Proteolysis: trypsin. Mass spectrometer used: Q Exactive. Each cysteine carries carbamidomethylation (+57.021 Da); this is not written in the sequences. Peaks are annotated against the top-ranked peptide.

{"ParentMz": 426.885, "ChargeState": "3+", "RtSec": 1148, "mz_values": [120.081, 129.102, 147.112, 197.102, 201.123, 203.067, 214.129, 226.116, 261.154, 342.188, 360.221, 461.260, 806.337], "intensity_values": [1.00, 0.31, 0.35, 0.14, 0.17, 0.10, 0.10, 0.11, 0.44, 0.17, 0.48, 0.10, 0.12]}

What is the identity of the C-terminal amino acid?
Lysine, K.

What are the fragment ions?
147.11 y1; 261.15 y2; 360.22 y3; 214.13 b2; 342.19 b3; 806.34 b7; 129.10 y1-H2O; 197.10 b2-NH3; 203.07 int. SD; 120.08 imm(F)

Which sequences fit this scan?
GRQFSDDIVNK
Probability correct: 0.99

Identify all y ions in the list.
y1, y2 and y3.

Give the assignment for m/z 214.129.
It is b2 at m/z 214.129: the first 2 residues (GR), charge 1+.

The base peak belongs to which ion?
You are looking at imm(F) at m/z 120.081, which corresponds to the immonium ion of phenylalanine.